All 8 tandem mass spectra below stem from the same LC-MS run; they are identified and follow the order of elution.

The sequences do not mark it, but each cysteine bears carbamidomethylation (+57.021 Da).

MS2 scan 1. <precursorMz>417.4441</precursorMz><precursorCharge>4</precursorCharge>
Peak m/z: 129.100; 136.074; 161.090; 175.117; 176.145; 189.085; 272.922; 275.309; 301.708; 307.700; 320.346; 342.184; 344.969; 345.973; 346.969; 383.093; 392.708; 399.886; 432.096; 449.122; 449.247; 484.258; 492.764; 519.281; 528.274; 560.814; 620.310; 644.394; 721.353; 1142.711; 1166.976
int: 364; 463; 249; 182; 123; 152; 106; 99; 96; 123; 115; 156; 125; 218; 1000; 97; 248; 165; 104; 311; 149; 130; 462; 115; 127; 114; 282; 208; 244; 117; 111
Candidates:
* CQCYASLTTHGGRR, 90%
Modified residues: only the fixed ones | Precursor error: +0.5 ppm | Share of listed intensity explained: 33% | Cleavages seen: 6 of 13 | Precursor neutral mass: 1665.747 Da
Ions assigned:
| m/z | ion |
|---|---|
| 136.07 | imm. Y |
| 175.12 | y1 |
| 342.18 | y6 2+ |
| 392.71 | y7 2+ |
| 432.10 | b3-NH3 |
| 449.12 | b3 |
| 449.25 | y8 2+ |
| 492.76 | y9 2+ |
| 519.28 | y10-H2O 2+ |

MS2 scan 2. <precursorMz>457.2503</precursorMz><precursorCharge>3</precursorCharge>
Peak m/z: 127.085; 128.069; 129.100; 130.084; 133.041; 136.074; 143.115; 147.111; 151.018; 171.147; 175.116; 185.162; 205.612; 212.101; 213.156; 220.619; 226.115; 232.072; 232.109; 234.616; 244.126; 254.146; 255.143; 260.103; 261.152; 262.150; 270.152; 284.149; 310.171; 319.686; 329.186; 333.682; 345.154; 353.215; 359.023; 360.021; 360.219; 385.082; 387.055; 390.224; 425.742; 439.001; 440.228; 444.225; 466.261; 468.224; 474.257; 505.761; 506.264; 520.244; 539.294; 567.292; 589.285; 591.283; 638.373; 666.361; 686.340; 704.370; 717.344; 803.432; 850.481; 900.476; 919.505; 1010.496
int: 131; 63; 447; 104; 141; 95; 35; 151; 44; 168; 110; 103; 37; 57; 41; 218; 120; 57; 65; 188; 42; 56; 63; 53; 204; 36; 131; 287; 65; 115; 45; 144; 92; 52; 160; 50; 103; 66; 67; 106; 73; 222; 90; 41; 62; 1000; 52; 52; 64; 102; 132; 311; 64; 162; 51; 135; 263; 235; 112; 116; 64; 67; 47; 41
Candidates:
* SRSHVVLACVNK, 99%
Modified residues: only the fixed ones | Precursor error: -0.4 ppm | Share of listed intensity explained: 62% | Cleavages seen: 8 of 11 | Precursor neutral mass: 1368.729 Da
Ions assigned:
| m/z | ion |
|---|---|
| 129.10 | y1-H2O |
| 130.08 | y1-NH3 |
| 133.04 | imm. C(cam) |
| 147.11 | y1 |
| 185.16 | VL-CO internal |
| 213.16 | VL internal |
| 232.07 | AC internal |
| 232.11 | CV-CO internal |
| 234.62 | b4 2+ |
| 244.13 | y2-NH3 |
| 260.10 | CV internal |
| 261.15 | y2 |
| 284.15 | b5 2+ |
| 333.68 | b6 2+ |
| 345.15 | LAC internal |
| 360.22 | y3 |
| 390.22 | b7 2+ |
| 425.74 | b8 2+ |
| 440.23 | a4 |
| 468.22 | b4 |
| 505.76 | b9 2+ |
| 506.26 | b9 2+ isotope |
| 520.24 | y4 |
| 539.29 | a5 |
| 567.29 | b5 |
| 591.28 | y5 |
| 666.36 | b6 |
| 704.37 | y6 |
| 803.43 | y7 |
| 850.48 | b8 |
| 1010.50 | b9 |

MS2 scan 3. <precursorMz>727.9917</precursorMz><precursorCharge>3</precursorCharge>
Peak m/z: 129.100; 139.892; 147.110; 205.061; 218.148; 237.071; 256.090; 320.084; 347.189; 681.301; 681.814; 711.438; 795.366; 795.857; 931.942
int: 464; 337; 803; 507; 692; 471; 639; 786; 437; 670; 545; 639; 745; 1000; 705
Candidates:
* M[Oxidation]GDSSVEVTDENREAAQEAK, 90%
Modified residues: oxidation on M1 | Precursor error: +1.9 ppm | Share of listed intensity explained: 68% | Cleavages seen: 7 of 19 | Precursor neutral mass: 2180.953 Da
Ions assigned:
| m/z | ion |
|---|---|
| 129.10 | y1-H2O |
| 147.11 | y1 |
| 205.06 | b2 |
| 218.15 | y2 |
| 256.09 | b3-CH4SO |
| 320.08 | b3 |
| 347.19 | y3 |
| 681.30 | y12 2+ |
| 795.37 | y14 2+ |
| 931.94 | y17 2+ |

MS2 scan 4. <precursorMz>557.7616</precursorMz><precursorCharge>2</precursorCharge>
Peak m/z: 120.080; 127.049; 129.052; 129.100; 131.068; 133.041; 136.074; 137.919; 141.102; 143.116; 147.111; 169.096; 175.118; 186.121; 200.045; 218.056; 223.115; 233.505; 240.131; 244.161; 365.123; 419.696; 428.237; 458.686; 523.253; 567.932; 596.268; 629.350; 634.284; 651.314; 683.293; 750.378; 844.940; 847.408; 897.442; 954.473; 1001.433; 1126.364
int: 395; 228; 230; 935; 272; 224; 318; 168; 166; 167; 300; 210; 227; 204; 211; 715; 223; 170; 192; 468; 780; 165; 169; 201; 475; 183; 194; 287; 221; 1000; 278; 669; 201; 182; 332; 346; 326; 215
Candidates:
* CGFVQYANR, 99%
Modified residues: only the fixed ones | Precursor error: +5.5 ppm | Share of listed intensity explained: 48% | Cleavages seen: 6 of 8 | Precursor neutral mass: 1113.509 Da
Ions assigned:
| m/z | ion |
|---|---|
| 120.08 | imm. F |
| 133.04 | a1 |
| 136.07 | imm. Y |
| 175.12 | y1 |
| 200.05 | b2-H2O |
| 218.06 | b2 |
| 365.12 | b3 |
| 523.25 | y4 |
| 634.28 | y5-NH3 |
| 651.31 | y5 |
| 750.38 | y6 |
| 897.44 | y7 |
| 954.47 | y8 |

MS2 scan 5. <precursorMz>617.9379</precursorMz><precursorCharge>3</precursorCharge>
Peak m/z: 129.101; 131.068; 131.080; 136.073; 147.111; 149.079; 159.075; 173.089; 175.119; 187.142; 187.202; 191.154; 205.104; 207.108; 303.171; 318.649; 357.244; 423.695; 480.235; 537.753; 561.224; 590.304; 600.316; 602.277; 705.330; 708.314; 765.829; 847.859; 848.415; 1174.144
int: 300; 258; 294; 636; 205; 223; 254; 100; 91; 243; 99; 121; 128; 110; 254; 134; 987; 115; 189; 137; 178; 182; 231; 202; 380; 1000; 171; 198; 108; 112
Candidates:
* SAYDPDEIDEEQRER, 90%
Modified residues: none | Precursor error: +0.0 ppm | Share of listed intensity explained: 38% | Cleavages seen: 7 of 14 | Precursor neutral mass: 1850.792 Da
Ions assigned:
| m/z | ion |
|---|---|
| 131.08 | a2 |
| 136.07 | imm. Y |
| 159.08 | b2 |
| 175.12 | y1 |
| 423.70 | y6 2+ |
| 537.75 | y8 2+ |
| 602.28 | y9 2+ |
| 708.31 | y11 2+ |
| 765.83 | y12 2+ |

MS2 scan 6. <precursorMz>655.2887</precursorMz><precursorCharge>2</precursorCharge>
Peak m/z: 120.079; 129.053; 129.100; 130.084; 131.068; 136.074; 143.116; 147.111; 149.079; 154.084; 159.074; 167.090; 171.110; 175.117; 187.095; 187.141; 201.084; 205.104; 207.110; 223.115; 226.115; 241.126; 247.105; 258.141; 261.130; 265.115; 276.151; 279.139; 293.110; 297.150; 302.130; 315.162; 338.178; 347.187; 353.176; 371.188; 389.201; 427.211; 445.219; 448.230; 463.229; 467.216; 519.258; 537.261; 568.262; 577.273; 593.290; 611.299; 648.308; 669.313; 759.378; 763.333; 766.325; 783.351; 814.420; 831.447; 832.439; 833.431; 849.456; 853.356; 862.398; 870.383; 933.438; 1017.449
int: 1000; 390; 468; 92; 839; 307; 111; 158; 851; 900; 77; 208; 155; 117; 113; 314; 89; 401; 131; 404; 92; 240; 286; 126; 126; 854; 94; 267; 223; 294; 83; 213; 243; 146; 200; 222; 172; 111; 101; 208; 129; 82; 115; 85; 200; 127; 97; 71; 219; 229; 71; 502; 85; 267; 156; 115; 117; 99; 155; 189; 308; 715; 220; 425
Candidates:
* EYFSNTTEYR, 99%
Modified residues: none | Precursor error: +0.5 ppm | Share of listed intensity explained: 30% | Cleavages seen: 8 of 9 | Precursor neutral mass: 1308.563 Da
Ions assigned:
| m/z | ion |
|---|---|
| 120.08 | imm. F |
| 136.07 | imm. Y |
| 175.12 | y1 |
| 265.12 | a2 |
| 293.11 | b2 |
| 338.18 | y2 |
| 467.22 | y3 |
| 568.26 | y4 |
| 669.31 | y5 |
| 766.33 | y6-NH3 |
| 783.35 | y6 |
| 853.36 | y7-NH3 |
| 870.38 | y7 |
| 1017.45 | y8 |

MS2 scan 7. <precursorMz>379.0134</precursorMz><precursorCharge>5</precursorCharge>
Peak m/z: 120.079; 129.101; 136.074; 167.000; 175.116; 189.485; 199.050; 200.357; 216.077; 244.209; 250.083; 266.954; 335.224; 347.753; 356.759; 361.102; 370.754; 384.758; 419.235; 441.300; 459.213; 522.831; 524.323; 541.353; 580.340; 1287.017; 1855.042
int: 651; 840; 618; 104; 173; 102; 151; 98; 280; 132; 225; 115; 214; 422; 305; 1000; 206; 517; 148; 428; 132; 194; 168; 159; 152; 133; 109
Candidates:
* CMLKGAADYLVKPLRR, 90%
Modified residues: only the fixed ones | Precursor error: -1.4 ppm | Share of listed intensity explained: 34% | Cleavages seen: 7 of 15 | Precursor neutral mass: 1890.031 Da
Ions assigned:
| m/z | ion |
|---|---|
| 136.07 | imm. Y |
| 175.12 | y1 |
| 335.22 | y5 2+ |
| 384.76 | y6 2+ |
| 441.30 | y7 2+ |
| 522.83 | y8 2+ |
| 524.32 | y4-NH3 |
| 541.35 | y4 |
| 580.34 | y9 2+ |

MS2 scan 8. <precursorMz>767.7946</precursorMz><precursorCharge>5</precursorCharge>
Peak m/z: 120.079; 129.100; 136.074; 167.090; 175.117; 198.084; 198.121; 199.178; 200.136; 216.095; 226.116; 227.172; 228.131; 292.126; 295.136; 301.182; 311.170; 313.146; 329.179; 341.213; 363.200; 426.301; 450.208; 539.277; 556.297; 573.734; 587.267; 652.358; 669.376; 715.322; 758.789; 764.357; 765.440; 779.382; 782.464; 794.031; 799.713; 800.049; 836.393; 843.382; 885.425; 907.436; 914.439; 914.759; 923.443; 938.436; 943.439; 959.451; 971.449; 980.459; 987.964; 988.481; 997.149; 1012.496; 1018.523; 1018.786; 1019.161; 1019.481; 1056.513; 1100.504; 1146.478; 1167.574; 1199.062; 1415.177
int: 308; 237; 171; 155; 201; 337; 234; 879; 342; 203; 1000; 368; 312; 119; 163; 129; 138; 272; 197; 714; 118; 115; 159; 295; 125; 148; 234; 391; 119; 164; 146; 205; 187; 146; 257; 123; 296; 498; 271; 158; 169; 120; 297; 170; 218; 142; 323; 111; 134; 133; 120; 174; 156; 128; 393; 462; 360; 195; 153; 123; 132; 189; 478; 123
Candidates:
* LLNLGSALPQSSGSLPTSHHQQLLQQQQQQHM[Oxidation]QR, 90%
Modified residues: oxidation on M32 | Precursor error: +0.6 ppm | Share of listed intensity explained: 49% | Cleavages seen: 16 of 33 | Precursor neutral mass: 3833.937 Da
Ions assigned:
| m/z | ion |
|---|---|
| 175.12 | y1 |
| 198.08 | GSA-H2O internal |
| 199.18 | a2 |
| 216.10 | GSA internal |
| 227.17 | b2 |
| 295.14 | PQS-H2O internal |
| 313.15 | PQS internal |
| 329.18 | LGSA internal |
| 341.21 | b3 |
| 450.21 | y3 |
| 587.27 | y4 |
| 652.36 | b7-NH3 |
| 669.38 | b7 |
| 715.32 | y5 |
| 765.44 | b8-NH3 |
| 779.38 | y6-CH4SO |
| 782.46 | b8 |
| 799.71 | y19 3+ |
| 800.05 | y19 3+ isotope |
| 843.38 | y6 |
| 885.43 | y22 3+ |
| 907.44 | y7-CH4SO |
| 914.44 | y23 3+ |
| 943.44 | y24 3+ |
| 971.45 | y7 |
| 987.96 | y15 2+ |
| 1056.51 | y16 2+ |
| 1199.06 | y19 2+ |

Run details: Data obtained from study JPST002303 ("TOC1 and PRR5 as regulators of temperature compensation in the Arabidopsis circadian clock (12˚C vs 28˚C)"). Sample source (organism): Arabidopsis thaliana. enzyme=trypsin. MS/MS on Orbitrap Exploris 480, fragmentation by HCD.